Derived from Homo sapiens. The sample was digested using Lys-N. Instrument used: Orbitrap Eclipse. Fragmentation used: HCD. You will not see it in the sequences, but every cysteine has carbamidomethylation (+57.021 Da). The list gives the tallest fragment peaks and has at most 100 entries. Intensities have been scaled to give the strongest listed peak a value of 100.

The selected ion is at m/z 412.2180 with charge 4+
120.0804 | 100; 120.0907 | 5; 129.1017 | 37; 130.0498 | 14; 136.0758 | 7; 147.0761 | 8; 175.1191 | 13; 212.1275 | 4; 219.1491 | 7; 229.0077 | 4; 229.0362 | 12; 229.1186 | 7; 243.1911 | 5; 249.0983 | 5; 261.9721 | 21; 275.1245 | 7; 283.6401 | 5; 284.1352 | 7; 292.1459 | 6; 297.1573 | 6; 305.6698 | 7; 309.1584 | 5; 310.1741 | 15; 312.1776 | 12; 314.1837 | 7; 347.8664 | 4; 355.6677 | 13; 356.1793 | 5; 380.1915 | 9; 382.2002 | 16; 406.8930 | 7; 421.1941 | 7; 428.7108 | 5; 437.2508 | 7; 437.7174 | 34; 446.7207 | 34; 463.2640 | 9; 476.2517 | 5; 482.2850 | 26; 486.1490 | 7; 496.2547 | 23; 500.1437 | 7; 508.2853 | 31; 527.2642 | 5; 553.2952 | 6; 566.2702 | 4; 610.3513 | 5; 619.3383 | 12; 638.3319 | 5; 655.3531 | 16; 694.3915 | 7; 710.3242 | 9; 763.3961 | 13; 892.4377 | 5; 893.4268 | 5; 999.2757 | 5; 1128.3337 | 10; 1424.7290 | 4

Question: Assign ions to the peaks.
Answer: 120.08 -> imm(F); 437.72 -> y8-H2O²⁺; 446.72 -> y8²⁺; 508.29 -> b5; 482.29 -> y4; 496.25 -> y9²⁺; 382.20 -> y7²⁺; 655.35 -> b6; 310.17 -> y5²⁺; 175.12 -> y1; 763.40 -> y7; 312.18 -> y2; 619.34 -> y5; 380.19 -> y10³⁺; 437.25 -> b4; 229.12 -> int. VE; 892.44 -> y8; 638.33 -> b6-NH3

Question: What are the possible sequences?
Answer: KPPNAFVEGSHGIHR - high, 99%

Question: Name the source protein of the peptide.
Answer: AP-2 complex subunit beta (AP2B1, P63010), residues 576 to 590.

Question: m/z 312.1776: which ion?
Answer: The ion at m/z 312.1776 is y2, corresponding to the last 2 residues (HR), charge 1+.